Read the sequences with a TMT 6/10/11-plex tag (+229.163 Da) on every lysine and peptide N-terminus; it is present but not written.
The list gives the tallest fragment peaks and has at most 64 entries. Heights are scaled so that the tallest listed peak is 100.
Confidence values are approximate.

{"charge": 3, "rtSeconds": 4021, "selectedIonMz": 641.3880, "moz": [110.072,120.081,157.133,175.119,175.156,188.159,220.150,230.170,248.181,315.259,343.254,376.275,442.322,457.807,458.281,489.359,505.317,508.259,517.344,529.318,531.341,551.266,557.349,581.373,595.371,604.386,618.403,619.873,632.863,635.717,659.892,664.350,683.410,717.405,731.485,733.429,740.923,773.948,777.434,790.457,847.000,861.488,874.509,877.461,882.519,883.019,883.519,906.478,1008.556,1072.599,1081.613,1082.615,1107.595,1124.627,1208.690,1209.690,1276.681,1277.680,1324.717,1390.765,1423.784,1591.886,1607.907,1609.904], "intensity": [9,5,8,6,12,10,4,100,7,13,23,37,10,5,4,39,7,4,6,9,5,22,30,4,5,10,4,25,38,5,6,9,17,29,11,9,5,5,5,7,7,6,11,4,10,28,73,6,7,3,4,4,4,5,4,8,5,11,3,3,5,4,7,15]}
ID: LVDKFQEDIK, 99%
Modifications: only the fixed ones
Chemical formula: C80[13C]12H151N16[15N]3O24
Calculated mass: 1921.1493 Da
Matched intensity: 47%
Bonds covered: 9 of 9
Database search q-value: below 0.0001
Observed mass: 1921.142 Da
Order taken from the database: none
Explained peaks: 376.275 y1; 489.359 y2; 604.386 y3; 733.429 y4; 861.488 y5; 1008.556 y6; 683.410 y7++; 740.923 y8++; 790.457 y9++; 343.254 b1; 442.322 b2; 557.349 b3; 457.807 b4++; 531.341 b5++; 595.371 b6++; 659.892 b7++; 717.405 b8++; 773.948 b9++; 315.259 a1; 635.717 prec-NH3+++; 120.081 imm(F); 230.170 intact tag

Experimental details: Origin (species): Equus caballus. Recorded for this sample: strain: Warmblood; material: gluteus medius muscle; mixed groups: myofibrillar myopathy and control horses in one TMT10 set; extract: RIPA buffer protein extract, tryptic peptides. Proteolytic enzyme: trypsin. Measurements were performed with Q Exactive HF as the instrument.